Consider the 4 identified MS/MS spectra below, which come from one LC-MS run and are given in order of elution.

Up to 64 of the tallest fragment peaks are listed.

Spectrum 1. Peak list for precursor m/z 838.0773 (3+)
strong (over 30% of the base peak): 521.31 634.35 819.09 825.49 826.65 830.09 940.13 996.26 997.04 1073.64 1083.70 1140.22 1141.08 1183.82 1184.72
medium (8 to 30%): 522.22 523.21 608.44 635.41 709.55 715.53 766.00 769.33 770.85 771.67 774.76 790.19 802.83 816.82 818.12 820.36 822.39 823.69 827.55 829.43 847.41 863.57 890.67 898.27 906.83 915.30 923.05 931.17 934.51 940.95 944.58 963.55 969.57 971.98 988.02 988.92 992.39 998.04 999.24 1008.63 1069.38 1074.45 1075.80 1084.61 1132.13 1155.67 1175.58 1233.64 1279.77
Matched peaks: 521.31 [y4], 634.35 [y5], 847.41 [y7], 934.51 [y8], 1279.77 [y11], 1155.67 [y20++], 1233.64 [b11], 790.19 [b14++], 890.67 [b16++], 940.13 [b17++], 996.26 [b18++], 1083.70 [b19++], 1140.22 [b20++], 1183.82 [b21++], 829.43 [y7-H2O], 522.22 [y4 M+1]
Suggested sequence: SDPVVSYRETVSEESNVLC[+71.0371]LSK [90%]
Protein match: Elongation factor 2 (Eef2, P58252) | Position in protein: 573-594

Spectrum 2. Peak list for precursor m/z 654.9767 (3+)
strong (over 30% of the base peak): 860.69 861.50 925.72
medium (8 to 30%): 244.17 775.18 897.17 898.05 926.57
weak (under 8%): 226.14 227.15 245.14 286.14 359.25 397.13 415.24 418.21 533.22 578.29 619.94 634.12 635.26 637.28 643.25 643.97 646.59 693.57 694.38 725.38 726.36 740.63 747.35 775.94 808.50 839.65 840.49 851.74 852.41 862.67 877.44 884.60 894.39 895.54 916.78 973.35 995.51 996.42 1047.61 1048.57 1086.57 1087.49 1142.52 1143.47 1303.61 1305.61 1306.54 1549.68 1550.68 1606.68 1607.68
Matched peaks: 244.17 [y2], 693.57 [y11++], 775.18 [y12++], 839.65 [y13++], 897.17 [y14++], 925.72 [y15++], 286.14 [b3], 415.24 [b4], 578.29 [b5], 725.38 [b6], 1086.57 [b9], 860.69 [b14++], 226.14 [y2-H2O], 1087.49 [b9 M+1]
Suggested sequence: IGDEYFTFITDC[+71.0371]KDPK [90%]
Protein match: T-complex protein 1 subunit gamma (Cct3, P80318) | Position in protein: 355-370

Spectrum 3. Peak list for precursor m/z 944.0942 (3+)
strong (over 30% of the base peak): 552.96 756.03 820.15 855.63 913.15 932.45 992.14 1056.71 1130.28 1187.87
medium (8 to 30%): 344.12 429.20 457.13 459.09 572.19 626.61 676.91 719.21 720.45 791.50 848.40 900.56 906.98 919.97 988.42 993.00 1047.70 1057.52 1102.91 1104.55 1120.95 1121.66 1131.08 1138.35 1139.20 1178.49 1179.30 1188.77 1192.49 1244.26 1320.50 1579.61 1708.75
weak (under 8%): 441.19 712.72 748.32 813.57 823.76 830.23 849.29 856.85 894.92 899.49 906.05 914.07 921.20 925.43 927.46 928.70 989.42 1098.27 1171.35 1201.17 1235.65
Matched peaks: 748.32 [y6], 1104.55 [y9], 552.96 [y9++], 626.61 [y10++], 676.91 [y11++], 756.03 [y13++], 791.50 [y14++], 820.15 [y15++], 855.63 [y16++], 913.15 [y17++], 992.14 [y19++], 1056.71 [y20++], 1130.28 [y21++], 1187.87 [y22++], 1244.26 [y23++], 344.12 [b3], 457.13 [b4], 572.19 [b5], 719.21 [b6], 848.40 [b7], 1192.49 [b11], 1320.50 [b13], 1579.61 [b16], 932.45 [y18-H2O++], 1047.70 [y20-H2O++], 1178.49 [y22-H2O++], 830.23 [b7-H2O], 988.42 [b9-H2O], 1708.75 [b17-H2O], 429.20 [a4], 849.29 [b7 M+1]
Suggested sequence: [+42.0106]-ADDLDFETGDAGASATFPMQC[+71.0371]SALRK [90%]

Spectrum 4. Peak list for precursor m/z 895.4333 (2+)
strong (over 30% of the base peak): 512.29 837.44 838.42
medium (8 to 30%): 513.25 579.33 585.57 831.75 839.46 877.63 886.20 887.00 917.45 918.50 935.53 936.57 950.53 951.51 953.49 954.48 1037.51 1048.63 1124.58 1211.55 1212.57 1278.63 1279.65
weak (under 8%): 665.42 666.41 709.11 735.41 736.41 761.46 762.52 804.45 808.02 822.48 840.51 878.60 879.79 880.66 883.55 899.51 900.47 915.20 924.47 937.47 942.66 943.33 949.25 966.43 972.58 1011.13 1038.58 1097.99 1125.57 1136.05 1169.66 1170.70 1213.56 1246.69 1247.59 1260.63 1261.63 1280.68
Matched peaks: 512.29 [y3], 837.44 [y6], 950.53 [y7], 1037.51 [y8], 1124.58 [y9], 1211.55 [y10], 579.33 [b5], 953.49 [b9], 1278.63 [b12], 735.41 [b7-H2O], 736.41 [b7-NH3], 822.48 [b8-H2O], 935.53 [b9-H2O], 1260.63 [b12-H2O], 513.25 [y3 M+1], 838.42 [y6 M+1], 936.57 [b9-H2O M+1], 951.51 [y7 M+1], 954.48 [b9 M+1], 1038.58 [y8 M+1], 1125.57 [y9 M+1], 1212.57 [y10 M+1], 1279.65 [b12 M+1]
Suggested sequence: GFQFVSSSLPDIC[+71.0371]YR [90%]
Protein match: CCHC-type zinc finger nucleic acid binding protein (Cnbp, P53996) | Position in protein: 42-56

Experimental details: Sample from Mus musculus. Sample details: material: purified recombinant protein (ISM1-His); genotype: recombinant His-tagged Ism1; method: LC-MS, 6220 time-of-flight. The enzyme used for digestion was trypsin. Fragmentation was done with CID. The fragment scans are low resolution (about ±0.5 m/z).